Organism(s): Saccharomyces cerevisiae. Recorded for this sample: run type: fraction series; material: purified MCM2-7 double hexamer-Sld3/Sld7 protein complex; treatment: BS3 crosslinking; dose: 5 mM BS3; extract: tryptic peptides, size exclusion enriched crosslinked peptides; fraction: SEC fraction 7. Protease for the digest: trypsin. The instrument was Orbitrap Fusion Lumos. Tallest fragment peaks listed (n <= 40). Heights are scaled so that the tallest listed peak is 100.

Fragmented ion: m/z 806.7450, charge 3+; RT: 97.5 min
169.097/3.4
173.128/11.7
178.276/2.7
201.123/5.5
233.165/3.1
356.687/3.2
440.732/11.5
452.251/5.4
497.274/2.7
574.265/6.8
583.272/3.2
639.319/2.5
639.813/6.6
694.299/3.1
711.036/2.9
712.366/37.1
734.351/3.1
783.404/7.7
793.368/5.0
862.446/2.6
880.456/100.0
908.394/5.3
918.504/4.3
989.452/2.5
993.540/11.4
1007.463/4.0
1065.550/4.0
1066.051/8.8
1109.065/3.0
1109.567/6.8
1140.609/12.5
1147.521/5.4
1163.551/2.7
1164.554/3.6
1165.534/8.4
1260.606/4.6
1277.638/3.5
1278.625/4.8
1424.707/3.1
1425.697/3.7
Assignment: SLSPGDIVDVTGIFLPAPYTGFK + an aluminium ion in place of three protons (+23.958 Da) (site open)
Certainty: probable, 90%
Protein's organism: Saccharomyces cerevisiae
Assigned peaks:
169.097/3.4 <int(PA)>
173.128/11.7 <a2+>
178.276/2.7 <?>
201.123/5.5 <b2+>
233.165/3.1 <?>
356.687/3.2 <y6++>
440.732/11.5 <y8++>
452.251/5.4 <y4+>
497.274/2.7 <y9++>
574.265/6.8 <?>
583.272/3.2 <?>
639.319/2.5 <?>
639.813/6.6 <?>
694.299/3.1 <b7+>
711.036/2.9 <?>
712.366/37.1 <y6+>
734.351/3.1 <?>
783.404/7.7 <y7+>
793.368/5.0 <b8+>
862.446/2.6 <y8-H2O+>
880.456/100.0 <y8+>
908.394/5.3 <b9+>
918.504/4.3 <?>
989.452/2.5 <b10-H2O+>
993.540/11.4 <y9+>
1007.463/4.0 <b10+>
1065.550/4.0 <?>
1066.051/8.8 <?>
1109.065/3.0 <?>
1109.567/6.8 <?>
1140.609/12.5 <y10+>
1147.521/5.4 <b12-H2O+>
1163.551/2.7 <?>
1164.554/3.6 <?>
1165.534/8.4 <b12+>
1260.606/4.6 <b13-H2O+>
1277.638/3.5 <?>
1278.625/4.8 <b13+>
1424.707/3.1 <?>
1425.697/3.7 <b14+>